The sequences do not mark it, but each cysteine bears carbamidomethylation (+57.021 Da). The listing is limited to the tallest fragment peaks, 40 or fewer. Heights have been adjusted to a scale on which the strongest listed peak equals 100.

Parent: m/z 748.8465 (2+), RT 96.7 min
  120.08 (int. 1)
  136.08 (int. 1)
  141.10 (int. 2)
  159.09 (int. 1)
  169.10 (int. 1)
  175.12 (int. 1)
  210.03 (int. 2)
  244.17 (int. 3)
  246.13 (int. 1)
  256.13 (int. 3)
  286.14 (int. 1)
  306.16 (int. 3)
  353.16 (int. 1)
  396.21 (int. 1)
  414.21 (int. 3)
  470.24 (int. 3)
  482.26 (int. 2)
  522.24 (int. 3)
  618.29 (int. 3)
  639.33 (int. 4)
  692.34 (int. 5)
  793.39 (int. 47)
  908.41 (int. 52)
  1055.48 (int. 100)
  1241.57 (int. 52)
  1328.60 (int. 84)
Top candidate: APSWFDTGLSEMR - 99%
Chemical formula: C66H97N17O21S
Precursor mass error: +1.3 ppm
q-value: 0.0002
Protein match: Alpha-crystallin B chain (CRYAB, P02511)
Protein positions: 57-69
Observed mass: 1495.678 Da
Fragment matches: 120.08: immonium F, 141.10: a2, 159.09: immonium W, 169.10: b2, 175.12: y1, 256.13: b3, 306.16: y2, 522.24: y4, 618.29: y5-NH3, 692.34: y6, 793.39: y7, 908.41: y8, 1055.48: y9, 1241.57: y10, 1328.60: y11

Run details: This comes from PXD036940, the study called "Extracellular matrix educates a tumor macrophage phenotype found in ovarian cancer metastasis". Sampled organism(s): Homo sapiens. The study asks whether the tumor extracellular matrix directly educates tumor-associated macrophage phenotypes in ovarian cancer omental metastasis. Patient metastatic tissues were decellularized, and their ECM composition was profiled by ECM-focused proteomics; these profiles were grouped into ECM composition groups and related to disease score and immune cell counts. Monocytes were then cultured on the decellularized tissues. Digest: trypsin. The instrument in this experiment was Q Exactive.